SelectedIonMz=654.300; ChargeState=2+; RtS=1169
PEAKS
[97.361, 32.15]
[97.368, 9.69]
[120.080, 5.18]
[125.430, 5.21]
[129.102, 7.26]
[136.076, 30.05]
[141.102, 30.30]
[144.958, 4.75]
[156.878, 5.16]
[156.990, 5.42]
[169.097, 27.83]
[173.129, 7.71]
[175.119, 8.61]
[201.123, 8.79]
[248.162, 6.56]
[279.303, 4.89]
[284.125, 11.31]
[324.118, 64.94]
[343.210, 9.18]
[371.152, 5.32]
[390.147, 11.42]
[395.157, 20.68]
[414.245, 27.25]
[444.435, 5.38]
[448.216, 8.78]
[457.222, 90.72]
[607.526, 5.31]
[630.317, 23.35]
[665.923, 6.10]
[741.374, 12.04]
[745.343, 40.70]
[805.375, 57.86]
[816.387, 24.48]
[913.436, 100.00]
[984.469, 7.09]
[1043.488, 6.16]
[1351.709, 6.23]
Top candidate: (-17.03)-QDPAPADSEAPAR
Reliability: good
Modified residues: cyclisation to pyroglutamate on the N-terminus
Chemical formula: C54H82N16O22
Cleavages seen: 8 of 12
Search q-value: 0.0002
Taxon: Paracoccus denitrificans
What each peak is: 141.102 -> PA-CO internal; 169.097 -> PA internal; 175.119 -> y1; 284.125 -> DPA internal; 324.118 -> b3; 343.210 -> y3; 395.157 -> b4; 414.245 -> y4; 448.216 -> y9-H2O²⁺; 457.222 -> y9²⁺; 630.317 -> y6; 745.343 -> y7; 816.387 -> y8; 913.436 -> y9; 984.469 -> y10

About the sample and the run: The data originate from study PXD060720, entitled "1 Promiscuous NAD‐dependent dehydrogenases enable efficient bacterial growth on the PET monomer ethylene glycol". Source organism: Paracoccus denitrificans SD1. Sample details: material: cells. Protein digestion was performed with trypsin. Fragment spectra were generated by HCD and measured on Orbitrap Exploris 480.